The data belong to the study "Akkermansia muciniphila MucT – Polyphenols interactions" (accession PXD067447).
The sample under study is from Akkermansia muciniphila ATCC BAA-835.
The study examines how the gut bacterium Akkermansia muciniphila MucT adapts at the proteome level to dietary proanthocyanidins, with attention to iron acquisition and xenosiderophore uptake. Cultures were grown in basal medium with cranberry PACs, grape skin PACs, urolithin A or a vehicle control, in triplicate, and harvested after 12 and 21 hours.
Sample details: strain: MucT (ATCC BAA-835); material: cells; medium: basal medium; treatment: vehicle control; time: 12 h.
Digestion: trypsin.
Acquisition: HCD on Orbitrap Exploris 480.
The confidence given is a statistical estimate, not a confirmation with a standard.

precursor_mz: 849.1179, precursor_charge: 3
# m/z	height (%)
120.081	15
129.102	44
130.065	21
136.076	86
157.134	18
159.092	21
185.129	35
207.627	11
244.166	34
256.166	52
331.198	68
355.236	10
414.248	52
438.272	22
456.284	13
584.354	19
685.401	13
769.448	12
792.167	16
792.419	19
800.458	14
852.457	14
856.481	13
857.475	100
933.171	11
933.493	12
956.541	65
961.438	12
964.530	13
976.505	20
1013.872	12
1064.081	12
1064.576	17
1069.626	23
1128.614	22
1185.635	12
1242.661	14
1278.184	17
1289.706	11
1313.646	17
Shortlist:
- ALALSLAESPECAGYLVGENILSPK - secure, 99%
Modified residues: none | Molecular formula: C113H185N27O37S | Theoretical neutral mass: 2544.3145 Da | Mass error: +6.8 ppm | Intensity explained: 62% | Cleavages seen: 13 of 24 | From protein: Dihydrolipoamide acetyltransferase component of pyruvate dehydrogenase complex (Amuc_0885, B2UQI3) | Position in protein: 262-286 | Organism: Akkermansia muciniphila | Observed mass: 2544.332 Da
Marked peaks:
y(2)	244.17
y(3)	331.20
y(7)	800.46
y(8)	857.48
y(9)	956.54
y(10)	1069.63
y(12)	1289.71
b(2)	185.13
b(3)	256.17
b(5)	456.28
b(8)	769.45
b(9)	856.48
b(14)	1313.65
y(1)-H2O	129.10
b(5)-H2O	438.27
a(2)	157.13
imm(Y)	136.08